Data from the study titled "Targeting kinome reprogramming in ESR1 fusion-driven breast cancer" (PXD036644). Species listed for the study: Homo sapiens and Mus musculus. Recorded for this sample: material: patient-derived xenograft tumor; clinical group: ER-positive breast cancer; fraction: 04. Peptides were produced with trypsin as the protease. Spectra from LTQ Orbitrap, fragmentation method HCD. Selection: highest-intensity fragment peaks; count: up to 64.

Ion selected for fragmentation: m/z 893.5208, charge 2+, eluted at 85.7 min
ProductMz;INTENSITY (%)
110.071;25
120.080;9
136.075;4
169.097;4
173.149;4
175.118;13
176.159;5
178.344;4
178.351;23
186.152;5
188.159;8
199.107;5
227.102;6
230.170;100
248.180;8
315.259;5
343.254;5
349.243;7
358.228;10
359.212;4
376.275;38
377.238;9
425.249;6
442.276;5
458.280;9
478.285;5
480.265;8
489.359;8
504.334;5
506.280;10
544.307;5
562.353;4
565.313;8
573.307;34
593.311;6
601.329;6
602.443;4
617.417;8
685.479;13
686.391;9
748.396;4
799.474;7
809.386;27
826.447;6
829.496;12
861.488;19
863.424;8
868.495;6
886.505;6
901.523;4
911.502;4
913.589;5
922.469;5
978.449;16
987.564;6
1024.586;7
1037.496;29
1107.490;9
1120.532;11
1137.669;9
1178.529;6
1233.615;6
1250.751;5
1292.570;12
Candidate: [TMT6plex]-IDDILSAPDLQK[TMT6plex] (0.99)
Modifications: a TMT 6/10/11-plex tag on the N-terminus and a TMT 6/10/11-plex tag on K12
Elemental formula: C74[13C]8H138N16[15N]2O25
Theoretical neutral mass: 1785.0290 Da
Matched intensity: 36%
Cleavages seen: 10 of 11
Fragment annotation:
ion	m/z
y1	376.275
y2	504.334
y3	617.417
y5	829.496
y7	987.564
b1	343.254
b2	458.280
b3	573.307
b4	686.391
b5	799.474
b6	886.505
b6-H2O	868.495
a1	315.259
intact tag	230.170